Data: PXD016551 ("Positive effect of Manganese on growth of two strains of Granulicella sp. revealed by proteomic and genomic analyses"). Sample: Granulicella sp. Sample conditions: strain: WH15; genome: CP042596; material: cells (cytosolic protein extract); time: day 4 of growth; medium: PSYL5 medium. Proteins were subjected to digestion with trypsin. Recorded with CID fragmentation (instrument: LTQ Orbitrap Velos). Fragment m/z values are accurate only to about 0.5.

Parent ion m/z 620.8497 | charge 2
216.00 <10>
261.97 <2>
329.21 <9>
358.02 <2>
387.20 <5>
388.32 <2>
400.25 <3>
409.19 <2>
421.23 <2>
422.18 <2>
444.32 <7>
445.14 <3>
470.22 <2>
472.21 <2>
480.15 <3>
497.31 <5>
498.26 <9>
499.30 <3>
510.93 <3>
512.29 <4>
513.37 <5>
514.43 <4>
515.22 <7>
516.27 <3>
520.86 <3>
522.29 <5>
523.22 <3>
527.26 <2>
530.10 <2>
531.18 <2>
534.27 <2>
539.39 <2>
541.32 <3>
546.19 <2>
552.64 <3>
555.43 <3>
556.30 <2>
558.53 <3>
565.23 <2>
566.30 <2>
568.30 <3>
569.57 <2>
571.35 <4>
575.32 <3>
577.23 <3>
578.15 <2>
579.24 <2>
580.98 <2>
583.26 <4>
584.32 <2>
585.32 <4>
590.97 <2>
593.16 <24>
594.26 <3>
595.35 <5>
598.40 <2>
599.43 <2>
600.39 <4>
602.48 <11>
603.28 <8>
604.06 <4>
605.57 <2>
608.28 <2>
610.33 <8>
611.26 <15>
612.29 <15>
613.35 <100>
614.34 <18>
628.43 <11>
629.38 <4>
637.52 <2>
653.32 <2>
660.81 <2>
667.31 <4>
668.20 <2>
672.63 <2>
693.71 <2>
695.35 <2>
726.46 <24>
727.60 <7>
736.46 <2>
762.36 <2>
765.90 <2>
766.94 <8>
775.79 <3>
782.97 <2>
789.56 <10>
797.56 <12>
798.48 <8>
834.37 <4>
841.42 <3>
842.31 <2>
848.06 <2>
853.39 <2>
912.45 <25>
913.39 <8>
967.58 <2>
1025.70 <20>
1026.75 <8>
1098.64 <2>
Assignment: TNLDAIPEIVR (secure)
Mods: none
Molecular formula: C54H93N15O18
Precursor error: +2.1 ppm
Matched intensity: 56%
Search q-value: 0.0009
Precursor neutral mass: 1239.685 Da
Stretches of unproven order: T1-N2, P7-E8, V10-R11
Fragment ions:
  387.20 y3
  613.35 y5
  726.46 y6
  797.56 y7
  912.45 y8
  1025.70 y9
  216.00 b2
  329.21 b3
  444.32 b4
  515.22 b5
  628.43 b6
  967.58 b9
  595.35 y5-H2O
  497.31 b5-H2O
  610.33 b6-H2O
  611.26 b6-NH3
  498.26 b5-NH3 or y4-H2O
  614.34 y5 isotope
  629.38 b6 isotope
  727.60 y6 isotope
  798.48 y7 isotope
  913.39 y8 isotope
  1026.75 y9 isotope